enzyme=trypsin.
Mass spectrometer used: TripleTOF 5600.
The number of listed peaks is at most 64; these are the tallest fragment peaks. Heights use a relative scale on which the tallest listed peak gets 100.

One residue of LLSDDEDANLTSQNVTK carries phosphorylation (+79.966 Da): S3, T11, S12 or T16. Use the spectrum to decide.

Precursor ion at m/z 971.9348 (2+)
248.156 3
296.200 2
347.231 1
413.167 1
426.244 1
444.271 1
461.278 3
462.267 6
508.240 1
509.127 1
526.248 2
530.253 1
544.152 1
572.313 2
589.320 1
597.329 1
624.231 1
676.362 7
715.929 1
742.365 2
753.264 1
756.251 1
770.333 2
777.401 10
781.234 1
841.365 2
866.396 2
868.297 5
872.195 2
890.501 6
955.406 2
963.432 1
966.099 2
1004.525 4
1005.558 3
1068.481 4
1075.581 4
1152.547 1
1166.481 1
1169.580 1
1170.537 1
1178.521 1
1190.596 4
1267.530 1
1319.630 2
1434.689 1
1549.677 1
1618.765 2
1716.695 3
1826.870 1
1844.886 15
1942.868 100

Ion(s) y7 at 777.401, b7 at 868.297 and y8 at 890.501: match for S3, no match for T11. ion(s): y6 at 676.362, y7 at 777.401 and y8 at 890.501 | fits: S3 | does not fit: S12. y6 at 676.362, y7 at 777.401 and y8 at 890.501: consistent with S3, not with T16. S3 is the modified position, so the peptide reads LLS(+79.97)DDEDANLTSQNVTK.

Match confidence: firm
Peaks accounted for: y3 = 347.23, y4 = 461.28, y5 = 589.32, y6 = 676.36, y7 = 777.40, y8 = 890.50, y9 = 1004.53, y10 = 1075.58, y11 = 1190.60, y12 = 1319.63, y13 = 1434.69, y14 = 1549.68, y15 = 1716.70, b5 = 624.23, b6 = 753.26, b7 = 868.30, b10 = 1166.48, b11 = 1267.53, y5-NH3 = 572.31, y16-H3PO4 2+ = 866.40, b3-H3PO4 = 296.20, b5-H3PO4 = 526.25, b7-H3PO4 = 770.33, b8-H3PO4 = 841.37, b9-H3PO4 = 955.41, b10-H3PO4 = 1068.48, parent-NH3 2+ = 963.43, parent = 1942.87